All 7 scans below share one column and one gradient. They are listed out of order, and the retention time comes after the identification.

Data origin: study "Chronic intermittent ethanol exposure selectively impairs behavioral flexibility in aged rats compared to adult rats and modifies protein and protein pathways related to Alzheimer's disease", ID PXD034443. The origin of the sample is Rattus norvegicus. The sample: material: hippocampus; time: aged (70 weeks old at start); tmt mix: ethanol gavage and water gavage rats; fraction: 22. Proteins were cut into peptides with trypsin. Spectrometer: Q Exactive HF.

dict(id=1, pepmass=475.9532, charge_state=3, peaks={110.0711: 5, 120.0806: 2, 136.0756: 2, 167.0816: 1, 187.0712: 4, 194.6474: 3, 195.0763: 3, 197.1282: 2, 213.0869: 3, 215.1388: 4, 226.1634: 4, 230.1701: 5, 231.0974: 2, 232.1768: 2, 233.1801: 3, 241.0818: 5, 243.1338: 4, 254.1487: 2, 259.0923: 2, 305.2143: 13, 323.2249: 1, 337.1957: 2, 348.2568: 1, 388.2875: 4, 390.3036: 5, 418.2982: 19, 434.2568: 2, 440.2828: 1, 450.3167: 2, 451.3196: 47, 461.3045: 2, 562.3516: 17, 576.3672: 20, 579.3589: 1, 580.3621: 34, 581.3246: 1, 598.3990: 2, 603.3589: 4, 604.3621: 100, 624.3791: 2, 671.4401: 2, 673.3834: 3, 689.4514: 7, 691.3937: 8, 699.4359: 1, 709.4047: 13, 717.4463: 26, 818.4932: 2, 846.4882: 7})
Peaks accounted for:
| m/z | ion |
|---|---|
| 451.3196 | y1 +K(+304.21) |
| 226.1634 | y1^2+ |
| 580.3621 | y2 +E |
| 709.4047 | y3 +E |
| 418.2982 | b1 +(+304.21)-L |
| 604.3621 | b3 +GE |
| 717.4463 | b4 +L |
| 846.4882 | b5 +E |
| 562.3516 | y2-18 |
| 691.3937 | y3-18 |
| 699.4359 | b4-18 |
| 390.3036 | a1 |
| 576.3672 | a3 |
| 689.4514 | a4 |
| 818.4932 | a5 |
| 187.0712 | internal GE |
| 215.1388 | internal EL-28 |
| 231.0974 | internal EE-28 |
| 241.0818 | internal EE-18 |
| 243.1338 | internal EL |
| 259.0923 | internal EE |
| 305.2143 | cleaved tag |
Proposed peptide: (+304.21)-LGELEEK(+304.21) - high, 95%
Eluted at 57.8 min

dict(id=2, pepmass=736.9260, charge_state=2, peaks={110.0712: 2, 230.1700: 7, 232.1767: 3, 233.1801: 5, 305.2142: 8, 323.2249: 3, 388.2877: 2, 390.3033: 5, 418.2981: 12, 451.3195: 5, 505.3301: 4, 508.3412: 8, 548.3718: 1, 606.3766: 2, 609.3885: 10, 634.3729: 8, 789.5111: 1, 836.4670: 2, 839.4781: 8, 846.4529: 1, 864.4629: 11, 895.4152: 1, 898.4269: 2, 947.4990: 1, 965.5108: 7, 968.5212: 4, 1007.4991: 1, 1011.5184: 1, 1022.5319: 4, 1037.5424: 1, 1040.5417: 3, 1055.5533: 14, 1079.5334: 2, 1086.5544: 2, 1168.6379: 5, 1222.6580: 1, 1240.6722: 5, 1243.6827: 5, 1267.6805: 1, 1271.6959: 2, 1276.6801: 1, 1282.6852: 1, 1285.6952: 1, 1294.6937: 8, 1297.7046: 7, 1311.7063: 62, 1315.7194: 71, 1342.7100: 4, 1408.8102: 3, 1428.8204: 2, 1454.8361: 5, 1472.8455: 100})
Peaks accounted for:
| m/z | ion |
|---|---|
| 451.3195 | y1 +K(+304.21) |
| 508.3412 | y2 +G |
| 609.3885 | y3 +T |
| 839.4781 | y5 +TE |
| 968.5212 | y6 +E |
| 1055.5533 | y7 +S |
| 418.2981 | b1 +(+304.21)-L |
| 505.3301 | b2 +S |
| 634.3729 | b3 +E |
| 864.4629 | b5 +TE |
| 965.5108 | b6 +T |
| 1022.5319 | b7 +G |
| 1037.5424 | y7-18 |
| 846.4529 | b5-18 |
| 947.4990 | b6-18 |
| 390.3033 | a1 |
| 606.3766 | a3 |
| 836.4670 | a5 |
| 1472.8455 | prec |
| 305.2142 | cleaved tag |
Proposed peptide: (+304.21)-LSETETGK(+304.21) - very high, 99%
Eluted at 39.6 min

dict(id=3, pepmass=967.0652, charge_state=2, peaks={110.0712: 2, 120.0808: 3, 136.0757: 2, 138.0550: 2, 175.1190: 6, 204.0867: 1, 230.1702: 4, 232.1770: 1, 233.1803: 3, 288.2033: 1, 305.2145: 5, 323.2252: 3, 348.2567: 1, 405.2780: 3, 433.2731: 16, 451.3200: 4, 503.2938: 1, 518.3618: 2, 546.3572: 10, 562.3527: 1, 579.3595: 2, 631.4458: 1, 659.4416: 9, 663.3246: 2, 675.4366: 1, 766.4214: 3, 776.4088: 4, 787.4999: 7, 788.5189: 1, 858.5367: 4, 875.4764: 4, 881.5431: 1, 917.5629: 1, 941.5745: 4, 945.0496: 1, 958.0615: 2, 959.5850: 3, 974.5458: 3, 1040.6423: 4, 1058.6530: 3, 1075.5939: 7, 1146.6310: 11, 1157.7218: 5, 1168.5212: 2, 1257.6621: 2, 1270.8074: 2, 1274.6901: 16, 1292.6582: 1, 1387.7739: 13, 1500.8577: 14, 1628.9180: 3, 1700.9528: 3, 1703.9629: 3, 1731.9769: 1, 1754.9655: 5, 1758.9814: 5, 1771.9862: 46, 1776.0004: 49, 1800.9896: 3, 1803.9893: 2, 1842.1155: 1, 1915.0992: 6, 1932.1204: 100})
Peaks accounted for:
| m/z | ion |
|---|---|
| 175.1190 | y1 +R |
| 288.2033 | y2 +L |
| 503.2938 | y4 +QS |
| 663.3246 | y5 +C(+57.02) |
| 776.4088 | y6 +L |
| 875.4764 | y7 +V |
| 974.5458 | y8 +V |
| 1075.5939 | y9 +T |
| 1146.6310 | y10 +A |
| 1274.6901 | y11 +Q |
| 1387.7739 | y12 +L |
| 1500.8577 | y13 +L |
| 433.2731 | b1 +(+304.21)-Q |
| 546.3572 | b2 +L |
| 659.4416 | b3 +L |
| 787.4999 | b4 +Q |
| 858.5367 | b5 +A |
| 959.5850 | b6 +T |
| 1058.6530 | b7 +V |
| 1157.7218 | b8 +V |
| 1270.8074 | b9 +L |
| 1257.6621 | y11-17 |
| 941.5745 | b6-18 |
| 1040.6423 | b7-18 |
| 405.2780 | a1 |
| 518.3618 | a2 |
| 631.4458 | a3 |
| 958.0615 | prec-18^2+ |
| 305.2145 | cleaved tag |
Proposed peptide: (+304.21)-QLLQATVVLC(+57.02)QSLR - very high, 99%
Eluted at 89.3 min

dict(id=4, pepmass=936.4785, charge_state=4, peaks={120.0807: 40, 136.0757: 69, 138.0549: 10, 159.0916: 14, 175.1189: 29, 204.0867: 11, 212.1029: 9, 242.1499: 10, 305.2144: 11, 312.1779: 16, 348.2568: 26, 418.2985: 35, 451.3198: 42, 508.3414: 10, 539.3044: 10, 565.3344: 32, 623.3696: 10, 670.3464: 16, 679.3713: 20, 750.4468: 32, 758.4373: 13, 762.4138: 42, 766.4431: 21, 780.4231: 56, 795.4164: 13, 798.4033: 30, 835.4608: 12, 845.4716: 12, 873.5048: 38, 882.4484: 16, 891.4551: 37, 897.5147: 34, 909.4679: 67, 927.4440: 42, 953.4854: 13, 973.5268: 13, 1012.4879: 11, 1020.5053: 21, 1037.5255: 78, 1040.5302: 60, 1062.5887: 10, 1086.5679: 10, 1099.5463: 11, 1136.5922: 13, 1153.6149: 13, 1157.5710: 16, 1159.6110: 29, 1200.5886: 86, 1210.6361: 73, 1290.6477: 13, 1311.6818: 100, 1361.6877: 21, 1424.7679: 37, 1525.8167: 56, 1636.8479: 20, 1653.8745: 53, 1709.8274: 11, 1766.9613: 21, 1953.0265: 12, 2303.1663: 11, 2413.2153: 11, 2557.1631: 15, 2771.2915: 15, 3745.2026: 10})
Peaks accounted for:
| m/z | ion |
|---|---|
| 175.1189 | y1 +R |
| 312.1779 | y2 +H |
| 539.3044 | y4 +QV |
| 670.3464 | y5 +M |
| 798.4033 | y6 +Q |
| 927.4440 | y7 +E |
| 1040.5302 | y8 +L |
| 1153.6149 | y9 +L |
| 1210.6361 | y10 +G |
| 1311.6818 | y11 +T |
| 1424.7679 | y12 +L |
| 1525.8167 | y13 +T |
| 1653.8745 | y14 +Q |
| 1766.9613 | y15 +L |
| 1953.0265 | y16 +W |
| 418.2985 | b1 +(+304.21)-I |
| 565.3344 | b2 +M(+15.99) |
| 679.3713 | b3 +N |
| 780.4231 | b4 +T |
| 909.4679 | b5 +E |
| 1037.5255 | b6 +Q |
| 1200.5886 | b7 +Y |
| 1136.5922 | y9-17 |
| 1636.8479 | y14-17 |
| 2413.2153 | y20-17 |
| 762.4138 | b4-18 |
| 845.4716 | b5-64 |
| 891.4551 | b5-18 |
| 973.5268 | b6-64 |
| 1020.5053 | b6-17 |
| 242.1499 | internal IQ |
| 136.0757 | immonium Y |
| 159.0916 | immonium W |
| 305.2144 | cleaved tag |
Proposed peptide: (+304.21)-IM(+15.99)NTEQYIQTM(+15.99)TWLQTLTGLLEQMQVHR - very high, 99%
Eluted at 105.7 min

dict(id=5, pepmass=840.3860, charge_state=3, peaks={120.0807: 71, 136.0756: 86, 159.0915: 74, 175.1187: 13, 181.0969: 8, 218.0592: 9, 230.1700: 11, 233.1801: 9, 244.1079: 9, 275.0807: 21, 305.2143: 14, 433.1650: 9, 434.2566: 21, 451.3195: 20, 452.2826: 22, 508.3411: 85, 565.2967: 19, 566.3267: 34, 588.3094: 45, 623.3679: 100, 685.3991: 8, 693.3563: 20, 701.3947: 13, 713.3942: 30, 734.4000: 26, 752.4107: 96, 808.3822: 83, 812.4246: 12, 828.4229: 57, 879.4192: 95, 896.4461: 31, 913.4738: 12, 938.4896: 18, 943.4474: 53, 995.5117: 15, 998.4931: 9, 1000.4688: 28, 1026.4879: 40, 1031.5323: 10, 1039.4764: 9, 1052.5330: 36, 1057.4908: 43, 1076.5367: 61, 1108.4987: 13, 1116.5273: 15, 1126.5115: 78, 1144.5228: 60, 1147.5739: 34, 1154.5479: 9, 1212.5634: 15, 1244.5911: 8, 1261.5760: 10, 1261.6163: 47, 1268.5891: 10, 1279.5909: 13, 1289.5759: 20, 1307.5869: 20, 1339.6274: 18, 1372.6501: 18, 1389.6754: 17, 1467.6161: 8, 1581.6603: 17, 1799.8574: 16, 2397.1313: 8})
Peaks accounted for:
| m/z | ion |
|---|---|
| 451.3195 | y1 +K(+304.21) |
| 508.3411 | y2 +G |
| 623.3679 | y3 +D |
| 752.4107 | y4 +E |
| 938.4896 | y5 +W |
| 995.5117 | y6 +G |
| 1052.5330 | y7 +G |
| 1212.5634 | y8 +C(+57.02) |
| 452.2826 | b1 +(+304.21)-F |
| 566.3267 | b2 +N |
| 713.3942 | b3 +F |
| 828.4229 | b4 +D |
| 943.4474 | b5 +D |
| 1000.4688 | b6 +G |
| 1057.4908 | b7 +G |
| 1144.5228 | b8 +S |
| 1307.5869 | b9 +Y |
| 1467.6161 | b10 +C(+57.02) |
| 1581.6603 | b12 +GG |
| 734.4000 | y4-18 |
| 1039.4764 | b7-18 |
| 1126.5115 | b8-18 |
| 1289.5759 | b9-18 |
| 685.3991 | a3 |
| 1116.5273 | a8 |
| 1279.5909 | a9 |
| 218.0592 | internal C(+57.02)G |
| 244.1079 | internal GW |
| 275.0807 | internal C(+57.02)GG |
| 120.0807 | immonium F |
| 136.0756 | immonium Y |
| 159.0915 | immonium W |
| 305.2143 | cleaved tag |
Proposed peptide: (+304.21)-FNFDDGGSYC(+57.02)GGWEDGK(+304.21) - very high, 99%
Eluted at 77.8 min

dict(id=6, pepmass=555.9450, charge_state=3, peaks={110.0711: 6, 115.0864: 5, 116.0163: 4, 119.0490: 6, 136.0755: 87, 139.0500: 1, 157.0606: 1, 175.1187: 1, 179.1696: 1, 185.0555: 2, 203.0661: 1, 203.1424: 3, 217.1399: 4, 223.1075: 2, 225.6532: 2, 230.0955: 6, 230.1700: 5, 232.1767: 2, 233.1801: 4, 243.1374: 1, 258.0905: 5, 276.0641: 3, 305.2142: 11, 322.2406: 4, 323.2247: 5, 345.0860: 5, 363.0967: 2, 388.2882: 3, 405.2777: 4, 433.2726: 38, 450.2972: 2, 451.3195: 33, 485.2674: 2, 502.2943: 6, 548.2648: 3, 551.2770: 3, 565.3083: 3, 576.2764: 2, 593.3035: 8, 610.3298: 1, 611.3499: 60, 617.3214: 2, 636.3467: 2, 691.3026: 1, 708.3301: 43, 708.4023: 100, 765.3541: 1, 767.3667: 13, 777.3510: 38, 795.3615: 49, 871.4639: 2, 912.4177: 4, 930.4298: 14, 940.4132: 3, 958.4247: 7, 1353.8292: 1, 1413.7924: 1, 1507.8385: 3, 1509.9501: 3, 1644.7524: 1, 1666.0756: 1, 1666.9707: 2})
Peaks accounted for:
| m/z | ion |
|---|---|
| 451.3195 | y1 +K(+304.21) |
| 611.3499 | y2 +C(+57.02) |
| 708.4023 | y3 +P |
| 871.4639 | y4 +Y |
| 433.2726 | b1 +(+304.21)-Q |
| 593.3035 | b2 +C(+57.02) |
| 708.3301 | b3 +D |
| 795.3615 | b4 +S |
| 958.4247 | b5 +Y |
| 576.2764 | b2-17 |
| 691.3026 | b3-17 |
| 777.3510 | b4-18 |
| 940.4132 | b5-18 |
| 405.2777 | a1 |
| 565.3083 | a2 |
| 767.3667 | a4 |
| 930.4298 | a5 |
| 185.0555 | internal DS-18 |
| 203.0661 | internal DS |
| 230.0955 | internal PC(+57.02)-28 |
| 258.0905 | internal PC(+57.02) |
| 276.0641 | internal C(+57.02)D |
| 345.0860 | internal C(+57.02)DS-18 |
| 363.0967 | internal C(+57.02)DS |
| 136.0755 | immonium Y |
| 305.2142 | cleaved tag |
Proposed peptide: (+304.21)-QC(+57.02)DSYPC(+57.02)K(+304.21) - very high, 99%
Eluted at 33.0 min

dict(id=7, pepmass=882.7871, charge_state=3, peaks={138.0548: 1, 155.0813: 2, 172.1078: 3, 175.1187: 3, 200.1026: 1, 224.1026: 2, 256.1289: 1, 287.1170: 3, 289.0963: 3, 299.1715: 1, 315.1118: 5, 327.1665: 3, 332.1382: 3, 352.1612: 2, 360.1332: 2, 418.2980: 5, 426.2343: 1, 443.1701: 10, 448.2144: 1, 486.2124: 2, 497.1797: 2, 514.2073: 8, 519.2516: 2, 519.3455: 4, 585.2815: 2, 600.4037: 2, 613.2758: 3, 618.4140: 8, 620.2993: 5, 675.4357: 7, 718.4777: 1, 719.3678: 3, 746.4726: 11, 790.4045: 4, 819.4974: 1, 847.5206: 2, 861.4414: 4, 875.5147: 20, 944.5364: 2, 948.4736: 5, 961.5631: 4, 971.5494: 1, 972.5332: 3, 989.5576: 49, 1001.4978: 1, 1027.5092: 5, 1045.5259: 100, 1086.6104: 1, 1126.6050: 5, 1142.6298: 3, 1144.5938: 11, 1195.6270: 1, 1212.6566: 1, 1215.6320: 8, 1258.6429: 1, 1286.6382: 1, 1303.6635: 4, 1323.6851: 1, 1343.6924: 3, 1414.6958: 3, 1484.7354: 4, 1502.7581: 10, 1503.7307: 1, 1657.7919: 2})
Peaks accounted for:
| m/z | ion |
|---|---|
| 175.1187 | y1 +R |
| 448.2144 | y4 +SGE |
| 519.2516 | y5 +A |
| 620.2993 | y6 +T |
| 719.3678 | y7 +V |
| 790.4045 | y8 +A |
| 861.4414 | y9 +A |
| 948.4736 | y10 +S |
| 1045.5259 | y11 +P |
| 1144.5938 | y12 +V |
| 1215.6320 | y13 +A |
| 1343.6924 | y14 +Q |
| 1503.7307 | y15 +C(+57.02) |
| 1657.7919 | y17 +PG |
| 418.2980 | b1 +(+304.21)-L |
| 519.3455 | b2 +T |
| 618.4140 | b3 +V |
| 675.4357 | b4 +G |
| 746.4726 | b5 +A |
| 875.5147 | b6 +E |
| 989.5576 | b7 +N |
| 1086.6104 | b8 +P |
| 1303.6635 | b10 +GC(+57.02) |
| 1502.7581 | b12 +QA |
| 1027.5092 | y11-18 |
| 600.4037 | b3-18 |
| 971.5494 | b7-18 |
| 972.5332 | b7-17 |
| 1126.6050 | b9-17 |
| 1286.6382 | b10-17 |
| 1414.6958 | b11-17 |
| 1484.7354 | b12-18 |
| 718.4777 | a5 |
| 847.5206 | a6 |
| 961.5631 | a7 |
| 1323.6851 | prec^2+ |
| 155.0813 | internal PG |
| 172.1078 | internal QA-28 |
| 200.1026 | internal QA |
| 256.1289 | internal PSA |
| 289.0963 | internal C(+57.02)Q |
| 299.1715 | internal QAV |
| 315.1118 | internal PGC(+57.02) |
| 327.1665 | internal PSAA |
| 360.1332 | internal C(+57.02)QA |
| 426.2343 | internal PSAAV |
| 443.1701 | internal PGC(+57.02)Q |
| 514.2073 | internal PGC(+57.02)QA |
| 613.2758 | internal PGC(+57.02)QAV |
Proposed peptide: (+304.21)-LTVGAENPGC(+57.02)QAVPSAAVTASGER - very high, 99%
Eluted at 62.4 min